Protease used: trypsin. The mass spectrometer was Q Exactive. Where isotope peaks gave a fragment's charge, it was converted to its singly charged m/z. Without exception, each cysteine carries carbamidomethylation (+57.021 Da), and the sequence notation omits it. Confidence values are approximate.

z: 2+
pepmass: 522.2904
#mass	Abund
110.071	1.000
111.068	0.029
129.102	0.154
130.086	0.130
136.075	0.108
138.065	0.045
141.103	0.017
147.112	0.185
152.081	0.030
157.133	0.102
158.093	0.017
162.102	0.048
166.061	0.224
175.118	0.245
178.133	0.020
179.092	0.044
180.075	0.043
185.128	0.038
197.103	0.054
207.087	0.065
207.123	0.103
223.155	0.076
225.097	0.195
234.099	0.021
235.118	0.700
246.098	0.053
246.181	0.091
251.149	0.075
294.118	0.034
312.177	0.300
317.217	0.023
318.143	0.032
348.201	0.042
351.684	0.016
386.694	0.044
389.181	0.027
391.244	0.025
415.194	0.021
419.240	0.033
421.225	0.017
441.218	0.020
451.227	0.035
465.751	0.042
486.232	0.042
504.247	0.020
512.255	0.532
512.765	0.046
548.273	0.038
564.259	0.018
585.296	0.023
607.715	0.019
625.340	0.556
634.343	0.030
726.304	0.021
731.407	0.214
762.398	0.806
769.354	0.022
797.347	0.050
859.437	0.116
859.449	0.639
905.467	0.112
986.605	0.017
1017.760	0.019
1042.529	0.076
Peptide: LAPHIAEHR (very strong, 99%)
Molecular formula: C46H74N16O12
Theoretical neutral mass: 1042.5672 Da
Neutral mass: 1042.566 Da
Order not fixed by the main ion series: none
Peak labels: {"immonium H": 110.071, "a2": 157.133, "y1-NH3": 158.093, "y1": 175.118, "b2": 185.128, "internal PH-CO": 207.123, "internal HI-CO": 223.155, "internal PH": 235.118, "internal HI": 251.149, "y2": 312.177, "internal PHI": 348.201, "a4": 391.244, "b4": 419.240, "y7-H2O^2": 421.225, "y3": 441.218, "internal HIAE": 451.227, "y8^2": 465.751, "y4": 512.255, "y5": 625.340, "y6": 762.398, "y7": 859.449}